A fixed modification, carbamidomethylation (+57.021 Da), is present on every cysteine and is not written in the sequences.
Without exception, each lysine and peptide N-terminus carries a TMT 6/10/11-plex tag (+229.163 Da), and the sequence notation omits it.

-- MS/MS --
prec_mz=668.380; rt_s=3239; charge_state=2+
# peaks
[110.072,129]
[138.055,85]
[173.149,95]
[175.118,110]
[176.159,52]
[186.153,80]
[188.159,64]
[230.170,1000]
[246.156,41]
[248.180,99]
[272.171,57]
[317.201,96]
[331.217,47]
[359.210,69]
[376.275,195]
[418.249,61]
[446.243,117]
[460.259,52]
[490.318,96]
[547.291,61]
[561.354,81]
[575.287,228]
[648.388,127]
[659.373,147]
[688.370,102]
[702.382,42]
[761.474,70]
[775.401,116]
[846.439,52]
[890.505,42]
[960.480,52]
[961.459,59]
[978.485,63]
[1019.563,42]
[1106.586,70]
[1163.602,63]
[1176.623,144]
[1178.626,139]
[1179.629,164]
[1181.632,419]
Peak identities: {"y1+ +K": 376.275, "y2+ +N": 490.318, "y3+ +A": 561.354, "y4+ +S": 648.388, "y5+ +L": 761.474, "y6+ +E": 890.505, "y7+ +E": 1019.563, "b1+ +S": 317.201, "b2+ +E": 446.243, "b3+ +E": 575.287, "b4+ +L": 688.370, "b5+ +S": 775.401, "b6+ +A": 846.439, "b7+ +N": 960.480, "a2+": 418.249, "a3+": 547.291, "p-H2O++": 659.373, "intact tag": 230.170}
Proposed peptide: SEELSANK
Probability correct: 99%
Modified residues: only the fixed ones | Elemental formula: C51[13C]8H100N12[15N]2O20 | Theoretical neutral mass: 1334.7447 Da | Share of listed intensity explained: 56% | Cleavages seen: 7 of 7 | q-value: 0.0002 | Precursor neutral mass: 1334.745 Da | Order taken from the database: none

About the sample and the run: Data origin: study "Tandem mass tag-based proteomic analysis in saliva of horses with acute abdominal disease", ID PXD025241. The sample under study is from Equus caballus. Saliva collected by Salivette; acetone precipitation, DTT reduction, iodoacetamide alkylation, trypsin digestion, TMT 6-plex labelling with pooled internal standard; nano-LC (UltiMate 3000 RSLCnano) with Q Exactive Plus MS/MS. Enzyme: trypsin. For these measurements the instrument was Q Exactive Plus.